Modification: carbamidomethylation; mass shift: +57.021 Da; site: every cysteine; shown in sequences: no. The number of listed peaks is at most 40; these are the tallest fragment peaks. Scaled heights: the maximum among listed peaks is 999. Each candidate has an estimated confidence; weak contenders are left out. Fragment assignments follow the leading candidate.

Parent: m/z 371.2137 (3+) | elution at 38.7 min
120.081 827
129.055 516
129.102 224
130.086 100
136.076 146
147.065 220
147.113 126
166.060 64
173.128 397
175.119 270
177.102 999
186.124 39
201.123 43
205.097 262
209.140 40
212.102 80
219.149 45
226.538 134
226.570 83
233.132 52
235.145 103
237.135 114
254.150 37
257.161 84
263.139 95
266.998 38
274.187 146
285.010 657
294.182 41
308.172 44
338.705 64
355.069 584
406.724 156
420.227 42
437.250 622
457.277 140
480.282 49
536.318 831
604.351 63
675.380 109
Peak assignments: y1 (147.113), y4 (457.277), y6 (675.380), y7++ (406.724), b2 (201.123), b4 (437.250), y1-H2O (129.102), y1-NH3 (130.086), a2 (173.128), internal-VHA (308.172), imm(F) (120.081)
Peptide call: SIVHAFPNVK (high)
Modified residues: none
Chemical formula: C52H82N14O13
Explained intensity: 32%
Backbone bonds with an ion: 5 of 9
Protein: Flavoprotein (Ferpe_0664, H9UB99)
Residues: 91-100
Measured neutral mass: 1110.619 Da
Termini: one end was not made by the enzyme
Residues whose order the peaks leave open: S1-I2, A5-F6, P7-V9

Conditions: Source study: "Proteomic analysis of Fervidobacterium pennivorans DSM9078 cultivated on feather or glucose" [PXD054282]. Species: Fervidobacterium pennivorans DSM 9078. Sample details: strain: DSM 9078; genome: CP003260. The proteins underwent trypsin digestion. The peptides were measured on Orbitrap Exploris 480.